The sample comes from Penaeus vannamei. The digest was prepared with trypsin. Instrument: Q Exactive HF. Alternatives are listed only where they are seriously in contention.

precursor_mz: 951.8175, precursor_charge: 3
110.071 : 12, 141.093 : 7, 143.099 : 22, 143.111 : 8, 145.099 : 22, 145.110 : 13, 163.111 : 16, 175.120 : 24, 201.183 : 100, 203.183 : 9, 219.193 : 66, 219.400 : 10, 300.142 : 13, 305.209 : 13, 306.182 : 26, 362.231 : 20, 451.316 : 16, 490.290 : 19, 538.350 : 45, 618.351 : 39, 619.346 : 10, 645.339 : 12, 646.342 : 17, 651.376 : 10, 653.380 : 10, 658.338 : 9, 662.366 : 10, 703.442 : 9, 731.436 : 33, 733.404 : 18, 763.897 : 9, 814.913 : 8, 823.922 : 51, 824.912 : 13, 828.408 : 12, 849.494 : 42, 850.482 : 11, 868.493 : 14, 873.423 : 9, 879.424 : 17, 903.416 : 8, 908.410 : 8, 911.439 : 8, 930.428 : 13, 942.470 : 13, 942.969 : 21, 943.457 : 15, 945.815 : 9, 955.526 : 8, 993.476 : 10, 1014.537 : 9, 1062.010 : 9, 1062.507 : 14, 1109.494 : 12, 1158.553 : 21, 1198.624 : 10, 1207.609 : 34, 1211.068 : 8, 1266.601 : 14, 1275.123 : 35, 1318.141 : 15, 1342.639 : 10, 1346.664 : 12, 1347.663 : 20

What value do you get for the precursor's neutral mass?
2852.431 Da, from (m/z − 1.00728) × 3.

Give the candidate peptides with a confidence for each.
[+304.2054]-GQQIHSHDYREPSPYTDSK[+304.2054] (prob. 99%)

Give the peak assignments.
{"110.071": "imm. H", "305.209": "tag ion", "362.231": "b1", "451.316": "y1", "490.290": "b2", "538.350": "y2", "618.351": "b3", "653.380": "y3", "703.442": "a4", "731.436": "b4", "763.897": "b10 2+", "814.913": "y11-H2O 2+", "823.922": "y11 2+", "828.408": "b11 2+", "850.482": "b5-H2O", "868.493": "b5", "911.439": "b13-H2O 2+", "945.815": "precursor-H2O 3+", "955.526": "b6", "993.476": "y14 2+", "1014.537": "y6", "1062.010": "y15 2+", "1062.507": "y15 2+ isotope", "1158.553": "b17 2+", "1198.624": "y8", "1207.609": "b8"}

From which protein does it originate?
Flavin-containing monooxygenase (C7M84_019805, A0A3R7NN17), residues 174 to 192.